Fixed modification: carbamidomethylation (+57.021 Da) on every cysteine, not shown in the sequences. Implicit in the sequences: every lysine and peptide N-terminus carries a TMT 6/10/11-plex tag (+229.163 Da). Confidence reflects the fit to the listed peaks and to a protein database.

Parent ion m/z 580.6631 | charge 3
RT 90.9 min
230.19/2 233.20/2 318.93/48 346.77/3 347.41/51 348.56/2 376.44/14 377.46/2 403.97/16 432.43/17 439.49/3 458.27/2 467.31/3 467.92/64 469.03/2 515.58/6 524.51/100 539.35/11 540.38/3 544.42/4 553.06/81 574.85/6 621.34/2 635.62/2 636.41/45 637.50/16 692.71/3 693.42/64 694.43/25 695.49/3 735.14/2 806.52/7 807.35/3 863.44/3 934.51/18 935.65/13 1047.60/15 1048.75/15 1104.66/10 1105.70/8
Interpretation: VQ[Deamidated]YNQAIGPYK
Match confidence: 0.95
Modified residues: deamidation on Q2
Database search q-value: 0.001
Neutral mass: 1738.967 Da
Residues the ladder does not order: V1-Q2, N4-Q5
Matched peaks: y3(2+) 318.93, y4(2+) 347.41, y1 376.44, y1 isotope 377.46, y5(2+) 403.97, b5(2+) 432.43, y6(2+) 439.49, b2 458.27, b6(2+) 467.92, b7(2+) 524.51, y2 539.35, y2 isotope 540.38, b8(2+) 553.06, p-H2O(3+) 574.85, b3 621.34, y3 636.41, y3 isotope 637.50, y4 693.42, y4 isotope 694.43, y5 806.52, y5 isotope 807.35, b5 863.44, b6 934.51, b6 isotope 935.65, b7 1047.60, b8 1104.66, b8 isotope 1105.70

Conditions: The sample comes from Paratrimastix pyriformis. Digestion: trypsin. Which instrument and fragmentation? Orbitrap Fusion and CID. Fragment tolerance: 0.5 m/z.